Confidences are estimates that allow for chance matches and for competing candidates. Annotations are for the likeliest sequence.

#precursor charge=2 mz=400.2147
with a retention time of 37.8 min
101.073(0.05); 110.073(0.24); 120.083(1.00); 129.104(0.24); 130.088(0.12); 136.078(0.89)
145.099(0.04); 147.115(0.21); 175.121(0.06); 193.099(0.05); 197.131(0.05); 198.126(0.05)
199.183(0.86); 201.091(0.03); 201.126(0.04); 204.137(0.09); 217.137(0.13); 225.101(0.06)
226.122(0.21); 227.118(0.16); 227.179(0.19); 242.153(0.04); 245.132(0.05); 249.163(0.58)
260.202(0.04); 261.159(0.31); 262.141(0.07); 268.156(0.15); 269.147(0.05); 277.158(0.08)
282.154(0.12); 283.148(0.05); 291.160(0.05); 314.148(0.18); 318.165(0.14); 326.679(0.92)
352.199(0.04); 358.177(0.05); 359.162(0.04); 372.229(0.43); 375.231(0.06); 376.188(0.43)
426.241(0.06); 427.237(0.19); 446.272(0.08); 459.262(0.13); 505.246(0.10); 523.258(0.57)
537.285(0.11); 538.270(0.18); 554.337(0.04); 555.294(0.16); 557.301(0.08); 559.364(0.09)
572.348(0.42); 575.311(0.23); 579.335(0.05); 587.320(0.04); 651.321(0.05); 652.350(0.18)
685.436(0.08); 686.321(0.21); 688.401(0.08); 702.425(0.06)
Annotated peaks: y2 (227.12) | y3 (314.15) | y4 (427.24) | y5 (555.29) | y6 (652.35) | y6^2 (326.68) | b2 (245.13) | y5-H2O (537.29) | y5-NH3 (538.27) | y5-H2O^2 (269.15) | y6-NH3^2 (318.17) | a2 (217.14) | internal PQIS (426.24) | Q immonium (101.07) | H immonium (110.07) | F immonium (120.08)
Top candidate: FPQISHA
Reliability: highly likely
Mods: none
Chemical formula: C37H54N10O10
Precursor error: +15.5 ppm
Matched intensity: 32%
Backbone bonds with an ion: 5 of 6
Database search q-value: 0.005
Neutral mass: 798.415 Da

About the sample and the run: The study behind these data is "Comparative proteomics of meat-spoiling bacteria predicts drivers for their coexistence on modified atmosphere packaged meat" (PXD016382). Experimental condition: material: bacterial cells; medium: meat simulation medium; time: exponential growth phase. Digestion: trypsin. The peptide ions were fragmented by HCD; the mass spectrometer was Q Exactive HF-X.